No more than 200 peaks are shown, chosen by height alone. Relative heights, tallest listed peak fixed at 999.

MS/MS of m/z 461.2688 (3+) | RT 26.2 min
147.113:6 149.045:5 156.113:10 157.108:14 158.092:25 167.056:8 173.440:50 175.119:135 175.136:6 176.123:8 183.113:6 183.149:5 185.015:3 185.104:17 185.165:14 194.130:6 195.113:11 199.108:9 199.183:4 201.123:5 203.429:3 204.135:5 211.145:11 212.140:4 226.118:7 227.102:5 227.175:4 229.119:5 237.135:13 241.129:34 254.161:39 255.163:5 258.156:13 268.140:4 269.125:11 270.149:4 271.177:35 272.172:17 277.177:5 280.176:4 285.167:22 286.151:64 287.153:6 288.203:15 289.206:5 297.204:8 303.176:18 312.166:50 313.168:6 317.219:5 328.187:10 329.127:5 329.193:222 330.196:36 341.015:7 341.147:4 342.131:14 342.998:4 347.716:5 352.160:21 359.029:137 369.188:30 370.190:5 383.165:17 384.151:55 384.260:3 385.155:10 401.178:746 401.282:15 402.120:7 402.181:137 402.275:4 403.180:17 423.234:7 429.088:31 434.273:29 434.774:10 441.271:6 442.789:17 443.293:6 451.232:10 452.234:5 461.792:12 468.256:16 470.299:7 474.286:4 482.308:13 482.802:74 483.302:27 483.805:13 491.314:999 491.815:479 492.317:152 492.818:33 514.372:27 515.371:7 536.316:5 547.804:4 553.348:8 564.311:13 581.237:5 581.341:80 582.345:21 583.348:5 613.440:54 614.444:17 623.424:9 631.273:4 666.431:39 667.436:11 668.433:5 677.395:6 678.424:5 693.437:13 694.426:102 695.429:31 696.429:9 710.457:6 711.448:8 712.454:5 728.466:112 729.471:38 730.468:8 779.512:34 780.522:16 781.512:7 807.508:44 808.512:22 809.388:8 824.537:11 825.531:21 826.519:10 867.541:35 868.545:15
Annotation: y8^2 (491.314); b3 (401.178); y8^2 M+1 (491.815); y8^2 M+2 (492.317); b3 M+1 (402.181); y1 (175.119); y6 (728.466); int. PRDVLI (694.426); int. PRDVL (581.341); y8-NH3^2 (482.802); b2 (286.151); b3-NH3 (384.151); y5 (613.440); int. PR (254.161); y6 M+1 (729.471); y7-NH3 (867.541); y2-NH3 (271.177); y8^2 M+3 (492.818); int. PRDVLI M+1 (695.429); int. DPR (369.188); y7-NH3^2 (434.273); y8-NH3^2 M+1 (483.302); y4 (514.372); y1-NH3 (158.092); int. PRDVL M+1 (582.345); b3-H2O (383.165); b3 M+2 (403.180); y7^2 (442.789); y5 M+1 (614.444); int. PRDV (468.256); y7-NH3 M+1 (868.545); y2 (288.203); y1-H2O (157.108); int. EDP (342.131); a2 (258.156); y8-NH3^2 M+2 (483.805); y8-H2O^2 (482.308); b2-NH3 (269.125); b3-NH3 M+1 (385.155); y7-NH3^2 M+1 (434.774); int. DVL (328.187); int. PRDVLI M+2 (696.429); y1 M+1 (176.123); y6 M+2 (730.468); y4 M+1 (515.371); int. DVLI (441.271); y6-H2O (710.457); y7^2 M+1 (443.293); b2 M+1 (287.153); y2 M+1 (289.206); int. PRDVL M+2 (583.348); int. DPR M+1 (370.190); int. PR M+1 (255.163); b9^2 (547.804); b2-H2O (268.140); int. LI-CO (199.183); int. LI (227.175); y3-NH3 (384.260)
Matches:
#1 REDPRDVLILR 0.99
Explained intensity: 76%
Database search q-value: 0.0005
From protein: Porphobilinogen deaminase (hemC, Q180R9)
Position in protein: 98-108
Taxon: Clostridioides difficile
Observed mass: 1380.785 Da
Residues the ladder does not order: R1-E2

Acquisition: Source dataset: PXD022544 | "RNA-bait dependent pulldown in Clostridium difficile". Sample origin: Clostridioides difficile 630. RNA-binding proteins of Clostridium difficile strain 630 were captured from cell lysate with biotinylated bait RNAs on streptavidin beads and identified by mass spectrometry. Conditions of this sample: strain: 630; material: cell lysate; extract: RNA-bait pull-down eluate (streptavidin beads). The proteins had been digested by trypsin. Acquisition: HCD on Orbitrap Fusion.